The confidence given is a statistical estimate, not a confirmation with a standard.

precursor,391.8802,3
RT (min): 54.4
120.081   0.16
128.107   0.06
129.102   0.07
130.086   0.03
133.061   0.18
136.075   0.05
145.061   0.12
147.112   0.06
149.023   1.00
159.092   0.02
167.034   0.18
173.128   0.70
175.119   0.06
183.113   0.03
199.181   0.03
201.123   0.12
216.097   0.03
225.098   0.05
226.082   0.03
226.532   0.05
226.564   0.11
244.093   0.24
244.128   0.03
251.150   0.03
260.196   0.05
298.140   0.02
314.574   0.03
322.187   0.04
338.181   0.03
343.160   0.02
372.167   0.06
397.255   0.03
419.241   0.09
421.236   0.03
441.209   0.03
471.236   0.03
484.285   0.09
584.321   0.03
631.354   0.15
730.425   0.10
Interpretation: SIDQVFSHIK
Match confidence: 99%
Modified residues: none
Chemical formula: C53H84N14O16
Precursor mass error: -0.2 ppm
Bond coverage: 7 of 9
Neutral mass: 1172.619 Da
Peak annotations: immonium F 120.081; y1-H2O 129.102; y1-NH3 130.086; y1 147.112; a2 173.128; b2-H2O 183.113; b2 201.123; y2 260.196; b3-H2O 298.140; int. SHI 338.181; int. DQV 343.160; int. FSH 372.167; y3 397.255; int. VFSH 471.236; y4 484.285; y5 631.354; y6 730.425

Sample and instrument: Sample from Fervidobacterium changbaicum. Experimental condition: strain: CBS-1; genome: CP026721. Enzyme: trypsin. MS/MS acquired on Orbitrap Exploris 480.